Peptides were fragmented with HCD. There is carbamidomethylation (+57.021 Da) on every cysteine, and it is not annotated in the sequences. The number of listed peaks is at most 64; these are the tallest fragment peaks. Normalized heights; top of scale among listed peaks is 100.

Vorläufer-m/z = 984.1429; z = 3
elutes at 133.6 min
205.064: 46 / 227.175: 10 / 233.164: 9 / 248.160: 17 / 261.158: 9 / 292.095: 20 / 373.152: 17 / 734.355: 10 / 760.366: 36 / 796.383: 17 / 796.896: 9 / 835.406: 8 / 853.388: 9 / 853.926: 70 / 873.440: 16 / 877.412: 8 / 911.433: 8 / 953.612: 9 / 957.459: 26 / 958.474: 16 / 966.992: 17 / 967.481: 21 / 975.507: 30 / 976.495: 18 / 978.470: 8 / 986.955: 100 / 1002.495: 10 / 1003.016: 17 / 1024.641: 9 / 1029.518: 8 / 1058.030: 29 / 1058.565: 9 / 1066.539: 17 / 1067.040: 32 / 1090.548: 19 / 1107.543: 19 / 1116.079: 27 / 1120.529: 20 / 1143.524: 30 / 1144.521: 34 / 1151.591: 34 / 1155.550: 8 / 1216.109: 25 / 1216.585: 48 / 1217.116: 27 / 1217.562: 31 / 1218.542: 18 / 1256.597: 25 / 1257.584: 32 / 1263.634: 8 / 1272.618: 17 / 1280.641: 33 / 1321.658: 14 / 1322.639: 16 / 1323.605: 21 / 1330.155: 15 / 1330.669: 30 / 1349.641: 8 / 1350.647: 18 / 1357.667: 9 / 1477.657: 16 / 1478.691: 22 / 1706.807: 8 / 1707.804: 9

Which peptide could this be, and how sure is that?
#1 M[Oxidation]GSVEEAVQALIDLHNHDLGENHHLR: very high

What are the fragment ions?
b2: 205.06
int. LI: 227.18
b3: 292.10
b4-H2O: 373.15
y13++: 796.38
b15-NH3++: 796.90
y14++: 853.93
y8-NH3: 958.47
y16++: 966.99
y8: 975.51
prec-NH3+++: 978.47
y17++: 1002.50
y18-NH3++: 1058.03
y18++: 1066.54
y18++ 13C: 1067.04
y9: 1090.55
y19-NH3++: 1107.54
y19++: 1116.08
y20++: 1151.59
y21++: 1216.11
y22++: 1280.64
y23-NH3++: 1321.66
y11-H2O: 1323.61
y23++: 1330.16
y12: 1478.69
y14: 1706.81
y14 13C: 1707.80

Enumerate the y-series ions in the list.
y8, y9, y12, y13, y14, y16, y17, y18, y19, y20, y21, y22 and y23.

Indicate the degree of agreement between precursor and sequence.
Using the theoretical m/z of 984.1457, one obtains an error of -2.8 ppm.